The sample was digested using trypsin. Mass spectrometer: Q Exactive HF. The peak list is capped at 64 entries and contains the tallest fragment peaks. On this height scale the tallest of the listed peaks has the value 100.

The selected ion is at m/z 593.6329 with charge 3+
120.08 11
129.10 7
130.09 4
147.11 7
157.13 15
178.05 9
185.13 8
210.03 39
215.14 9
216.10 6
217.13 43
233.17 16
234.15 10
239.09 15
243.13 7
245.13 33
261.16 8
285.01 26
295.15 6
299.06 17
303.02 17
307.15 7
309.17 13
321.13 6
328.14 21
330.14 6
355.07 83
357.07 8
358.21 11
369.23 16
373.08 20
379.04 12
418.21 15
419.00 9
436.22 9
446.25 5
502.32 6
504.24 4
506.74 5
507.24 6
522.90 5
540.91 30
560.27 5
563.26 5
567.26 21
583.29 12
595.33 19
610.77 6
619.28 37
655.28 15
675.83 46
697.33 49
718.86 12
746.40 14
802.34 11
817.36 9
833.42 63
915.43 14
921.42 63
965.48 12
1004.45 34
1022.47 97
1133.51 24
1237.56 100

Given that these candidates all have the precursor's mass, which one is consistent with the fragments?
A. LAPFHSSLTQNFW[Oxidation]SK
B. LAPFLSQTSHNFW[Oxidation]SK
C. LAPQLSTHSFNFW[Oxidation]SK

LAPFLSQTSHNFW[Oxidation]SK, listed as B.

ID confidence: 90%
Interpreted peaks: {"1237.56": "y10", "1022.47": "y8", "921.42": "y7", "833.42": "y14++", "697.33": "y5", "675.83": "y11++", "217.13": "internal-PF-CO", "619.28": "y10++", "1004.45": "y8-H2O", "245.13": "internal-PF", "1133.51": "y9-NH3", "567.26": "y9-NH3++", "233.17": "internal-FL-CO", "418.21": "y3-H2O", "157.13": "a2", "583.29": "y4", "358.21": "internal-PFL", "120.08": "Imm-F", "234.15": "y2", "817.36": "y6-NH3", "436.22": "y3", "185.13": "b2", "261.16": "internal-FL", "129.10": "y1-H2O", "147.11": "y1", "610.77": "y10-NH3++", "216.10": "internal-SQ", "130.09": "y1-NH3"}